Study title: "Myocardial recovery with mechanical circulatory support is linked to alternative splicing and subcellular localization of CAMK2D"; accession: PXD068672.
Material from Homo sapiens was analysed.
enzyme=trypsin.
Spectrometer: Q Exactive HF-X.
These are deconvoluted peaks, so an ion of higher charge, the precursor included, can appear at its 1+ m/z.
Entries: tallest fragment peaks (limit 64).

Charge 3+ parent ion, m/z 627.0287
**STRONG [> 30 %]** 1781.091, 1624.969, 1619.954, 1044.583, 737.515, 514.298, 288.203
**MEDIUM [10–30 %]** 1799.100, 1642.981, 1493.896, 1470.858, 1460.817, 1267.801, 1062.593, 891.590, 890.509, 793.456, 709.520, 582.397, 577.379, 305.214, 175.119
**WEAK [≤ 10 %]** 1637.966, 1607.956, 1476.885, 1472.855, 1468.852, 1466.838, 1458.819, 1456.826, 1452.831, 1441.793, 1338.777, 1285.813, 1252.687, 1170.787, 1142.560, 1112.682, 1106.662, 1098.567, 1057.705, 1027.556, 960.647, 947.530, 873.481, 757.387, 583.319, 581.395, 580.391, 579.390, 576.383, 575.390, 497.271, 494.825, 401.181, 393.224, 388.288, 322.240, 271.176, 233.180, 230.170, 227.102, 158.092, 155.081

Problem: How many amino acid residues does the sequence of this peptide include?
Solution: 11 amino acid residues.

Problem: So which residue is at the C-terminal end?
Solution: The residue is arginine (R).

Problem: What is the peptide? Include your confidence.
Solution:
1. [TMTpro]-K[TMTpro]PGPPLS[Phospho]PEIR (confidence 99%)

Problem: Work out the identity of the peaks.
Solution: 155.081 = PG internal, 158.092 = y1-NH3, 175.119 = y1, 227.102 = PE internal, 271.176 = y2-NH3, 288.203 = y2, 305.214 = cleaved tag, 494.825 = b4^2+, 497.271 = y4-NH3, 514.298 = y4, 583.319 = y5-H3PO4, 709.520 = a1, 737.515 = b1, 793.456 = y7-H3PO4, 890.509 = y8-H3PO4, 891.590 = b3, 947.530 = y9-H3PO4, 1044.583 = y10-H3PO4, 1142.560 = y10, 1267.801 = b7-H3PO4, 1493.896 = b9-H3PO4

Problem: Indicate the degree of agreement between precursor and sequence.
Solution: Compared with the calculated m/z (627.0281), the error amounts to +0.9 ppm.

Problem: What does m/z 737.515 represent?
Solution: The ion b1 accounts for m/z 737.515: the first residue (K), charge 1+.

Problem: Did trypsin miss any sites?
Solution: The peptide contains none.

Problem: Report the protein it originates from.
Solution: Chromosome alignment-maintaining phosphoprotein 1 (CHAMP1, Q96JM3), residues 421 to 431.